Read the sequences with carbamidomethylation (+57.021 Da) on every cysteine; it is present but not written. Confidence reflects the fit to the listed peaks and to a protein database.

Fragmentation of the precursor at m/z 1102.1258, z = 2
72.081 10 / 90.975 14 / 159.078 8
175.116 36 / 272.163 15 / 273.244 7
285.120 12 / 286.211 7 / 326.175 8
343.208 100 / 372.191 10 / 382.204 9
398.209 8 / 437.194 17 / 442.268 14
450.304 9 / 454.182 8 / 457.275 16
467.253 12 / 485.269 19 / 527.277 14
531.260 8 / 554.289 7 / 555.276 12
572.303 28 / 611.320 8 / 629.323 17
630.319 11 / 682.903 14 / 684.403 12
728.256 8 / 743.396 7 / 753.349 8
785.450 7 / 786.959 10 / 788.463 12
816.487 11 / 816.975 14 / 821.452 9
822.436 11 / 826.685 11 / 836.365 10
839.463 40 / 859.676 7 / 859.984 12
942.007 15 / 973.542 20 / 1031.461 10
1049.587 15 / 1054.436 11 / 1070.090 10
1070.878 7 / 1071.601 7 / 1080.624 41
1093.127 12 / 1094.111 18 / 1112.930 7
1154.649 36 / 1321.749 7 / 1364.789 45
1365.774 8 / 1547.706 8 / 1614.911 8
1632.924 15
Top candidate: unknown
Measured neutral mass: 2202.237 Da

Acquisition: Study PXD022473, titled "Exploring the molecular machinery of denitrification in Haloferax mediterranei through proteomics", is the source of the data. Sampled organism(s): Haloferax mediterranei ATCC 33500. The study characterises the membrane proteome of the haloarchaeon Haloferax mediterranei grown anaerobically with nitrate (denitrifying conditions). Membranes were solubilised with Triton X-100 into micelles, which were enriched for denitrification enzymes by two anion-exchange chromatography steps, and the crude extract and eluates were analysed by LC-MS/MS. Sample conditions: strain: R-4 (ATCC 33500); material: membrane fraction (detergent micelles); genotype: wild type; treatment: anaerobic with 50 mM nitrate (denitrifying); time: 6 days anaerobic incubation; medium: 20% salt water with 0.5% yeast extract; extract: Triton X-100 solubilised membrane proteins; method: reversed-phase peptide LC, positive ESI QTOF, Auto MS/MS. The proteins underwent trypsin digestion. Frag. method: CID.